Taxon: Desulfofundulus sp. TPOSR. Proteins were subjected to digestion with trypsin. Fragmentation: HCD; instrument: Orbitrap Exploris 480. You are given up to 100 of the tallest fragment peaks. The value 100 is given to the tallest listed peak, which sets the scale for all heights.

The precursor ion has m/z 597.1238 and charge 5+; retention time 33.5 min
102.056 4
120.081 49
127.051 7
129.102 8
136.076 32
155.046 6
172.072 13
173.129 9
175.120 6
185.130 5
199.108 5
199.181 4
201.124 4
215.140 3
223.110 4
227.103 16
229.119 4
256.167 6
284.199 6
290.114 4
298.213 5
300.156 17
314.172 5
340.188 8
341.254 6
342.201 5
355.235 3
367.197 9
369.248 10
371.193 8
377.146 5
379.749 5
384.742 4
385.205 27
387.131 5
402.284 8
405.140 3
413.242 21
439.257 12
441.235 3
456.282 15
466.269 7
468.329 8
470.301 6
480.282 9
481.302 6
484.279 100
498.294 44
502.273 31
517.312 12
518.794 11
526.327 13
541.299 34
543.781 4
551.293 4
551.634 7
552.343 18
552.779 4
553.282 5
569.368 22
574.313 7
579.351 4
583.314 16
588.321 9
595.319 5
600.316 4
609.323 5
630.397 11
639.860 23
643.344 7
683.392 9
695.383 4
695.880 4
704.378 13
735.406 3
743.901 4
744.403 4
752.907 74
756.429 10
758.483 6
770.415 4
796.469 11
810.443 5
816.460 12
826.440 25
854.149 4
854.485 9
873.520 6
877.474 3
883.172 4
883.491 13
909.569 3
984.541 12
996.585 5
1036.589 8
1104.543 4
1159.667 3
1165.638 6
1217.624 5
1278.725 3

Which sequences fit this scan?
1. GNYSLGVREQLIFPEIEYDKIDKVR, secure

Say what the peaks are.
102.06 imm(E); 120.08 imm(F); 136.08 imm(Y); 155.05 b(2)-NH3; 172.07 b(2); 175.12 y(1); 355.24 QLI internal; 371.19 EQL internal; 379.75 y(6)^2; 402.28 y(3); 405.14 b(4)-NH3; 456.28 IDKV internal; 484.28 EQLI internal; 502.27 y(12)^3; 517.31 y(4); 518.79 y(8)^2; 543.78 b(10)-H2O^2; 551.29 y(13)^3; 552.78 b(10)^2; 553.28 b(10)^2 M+1; 574.31 y(9)-H2O^2; 583.31 y(9)^2; 600.32 b(11)-H2O^2; 609.32 b(11)^2; 630.40 y(5); 639.86 y(10)^2; 695.38 y(11)-H2O^2; 695.88 y(11)-H2O^2 M+1; 704.38 y(11)^2; 743.90 y(12)-H2O^2; 744.40 y(12)-NH3^2; 752.91 y(12)^2; 758.48 y(6); 816.46 y(20)^3; 826.44 y(13)^2; 854.15 y(21)^3; 854.49 y(21)^3 M+1; 873.52 y(7); 1036.59 y(8); 1104.54 b(10); 1165.64 y(9); 1217.62 b(11); 1278.73 y(10)
Probable co-eluting peptide: LPEVLEELPR, charge 2, m/z 597.84; its peaks: 340.19 b(3); 439.26 b(4); 552.34 b(5); 643.34 y(5); 756.43 y(6); 984.54 y(8)